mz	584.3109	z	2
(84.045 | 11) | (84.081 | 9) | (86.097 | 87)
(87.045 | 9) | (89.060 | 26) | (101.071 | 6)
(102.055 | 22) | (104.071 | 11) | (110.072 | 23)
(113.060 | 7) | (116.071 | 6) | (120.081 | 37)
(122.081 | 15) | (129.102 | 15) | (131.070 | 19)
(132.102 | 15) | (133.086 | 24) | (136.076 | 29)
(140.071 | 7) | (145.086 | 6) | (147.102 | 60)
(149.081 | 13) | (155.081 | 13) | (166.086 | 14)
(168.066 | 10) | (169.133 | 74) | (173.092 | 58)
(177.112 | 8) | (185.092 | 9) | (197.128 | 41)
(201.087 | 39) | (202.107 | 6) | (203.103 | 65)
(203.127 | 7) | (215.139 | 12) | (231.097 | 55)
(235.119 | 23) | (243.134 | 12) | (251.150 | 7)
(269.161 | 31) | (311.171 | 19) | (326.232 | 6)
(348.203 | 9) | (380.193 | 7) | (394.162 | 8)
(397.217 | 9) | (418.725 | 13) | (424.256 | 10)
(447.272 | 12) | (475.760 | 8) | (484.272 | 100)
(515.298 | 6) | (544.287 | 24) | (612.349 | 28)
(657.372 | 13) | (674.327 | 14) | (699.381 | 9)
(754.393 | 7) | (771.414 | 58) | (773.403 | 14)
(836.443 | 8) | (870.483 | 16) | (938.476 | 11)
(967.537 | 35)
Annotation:
132.102: y1 +L
269.161: y2 +H
397.217: y3 +Q
544.287: y4 +F
657.372: y5 +L
870.483: y7 +VN
967.537: y8 +P
484.272: y8++
201.087: b2 +AE
251.150: y2-H2O
380.193: y3-NH3
754.393: y6-NH3
475.760: y8-NH3++
173.092: a2
169.133: int. PV-CO
197.128: int. PV
311.171: int. PVN
424.256: int. PVNL
699.381: int. PVNLFQ
84.045: E-H2O immonium
86.097: L/I immonium
101.071: Q immonium
102.055: E immonium
110.072: H immonium
120.081: F immonium
Top hit: AEPVNLFQHL - high, 99%
Modified residues: none
Formula: C54H82N14O15
Precursor error: -1.0 ppm
Bonds covered: 7 of 9
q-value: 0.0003
Observed mass: 1166.607 Da
Stretches of unproven order: A1-E2, V4-N5

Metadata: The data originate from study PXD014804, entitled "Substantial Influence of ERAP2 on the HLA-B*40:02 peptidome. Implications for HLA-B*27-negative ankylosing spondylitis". The origin of the sample is Homo sapiens. The peptides were measured without protease digestion. Data were collected with HCD fragmentation on Q Exactive.